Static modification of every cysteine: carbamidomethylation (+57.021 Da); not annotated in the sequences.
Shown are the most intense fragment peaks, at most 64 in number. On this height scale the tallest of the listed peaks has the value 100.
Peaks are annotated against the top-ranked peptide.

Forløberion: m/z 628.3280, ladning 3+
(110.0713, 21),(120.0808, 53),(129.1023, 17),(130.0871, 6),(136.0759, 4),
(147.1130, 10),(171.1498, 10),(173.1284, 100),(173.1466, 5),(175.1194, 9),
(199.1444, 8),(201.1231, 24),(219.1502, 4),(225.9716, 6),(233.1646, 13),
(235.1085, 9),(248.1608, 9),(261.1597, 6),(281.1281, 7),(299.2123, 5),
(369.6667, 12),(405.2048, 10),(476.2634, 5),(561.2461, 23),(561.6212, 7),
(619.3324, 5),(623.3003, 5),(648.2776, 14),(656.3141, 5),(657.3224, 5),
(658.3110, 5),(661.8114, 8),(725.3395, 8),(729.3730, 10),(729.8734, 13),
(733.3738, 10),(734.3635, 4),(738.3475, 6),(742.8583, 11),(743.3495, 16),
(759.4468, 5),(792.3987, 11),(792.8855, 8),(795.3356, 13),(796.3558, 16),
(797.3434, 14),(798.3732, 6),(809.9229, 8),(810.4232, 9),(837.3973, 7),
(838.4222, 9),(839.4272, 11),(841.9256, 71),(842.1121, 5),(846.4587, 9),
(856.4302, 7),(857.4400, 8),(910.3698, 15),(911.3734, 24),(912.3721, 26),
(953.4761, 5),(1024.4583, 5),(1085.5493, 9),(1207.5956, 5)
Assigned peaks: 147.1130 [y1 +K], 248.1608 [y2 +T], 619.3324 [y5 +EEL], 733.3738 [y6 +N], 846.4587 [y7 +I], 1207.5956 [y10 +M(+15.99)DV], 729.3730 [y12^2+ +HI], 841.9256 [y14^2+ +PQ], 561.6212 [y14^3+], 201.1231 [b2 +TV], 129.1023 [y1-H2O], 130.0871 [y1-NH3], 809.9229 [y14-CH4SO^2+], 173.1284 [a2], 476.2634 [int(PQHI)], 623.3003 [int(PQHIM(+15.99))], 110.0713 [immonium H], 729.8734 [y12^2+ isotope], 810.4232 [y14-CH4SO^2+ isotope]
Leading candidate: TVPQHIM(+15.99)DVINEELTK
Reliability: very likely
Not ruled out: nothing close
Elemental formula: C81H135N21O28S | Theoretical neutral mass: 1881.9506 Da | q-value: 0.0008
Likely interfering peptide: FSHQGVSLIDFSPCER (3+), giving 175.1194 [y1], 235.1085 [b2], 561.2461 [y4], 648.2776 [y5], 656.3141 [b6], 743.3495 [b7], 856.4302 [b8], 910.3698 [y7]

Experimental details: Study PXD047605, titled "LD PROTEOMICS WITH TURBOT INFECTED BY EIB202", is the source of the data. Material from Scophthalmus maximus was analysed. Recorded for this sample: material: liver lipid droplets; time: 48 hours post-injection; treatment: PBS injection (control). Digestion: trypsin. Tandem mass spectra were obtained on Q Exactive HF by means of HCD fragmentation.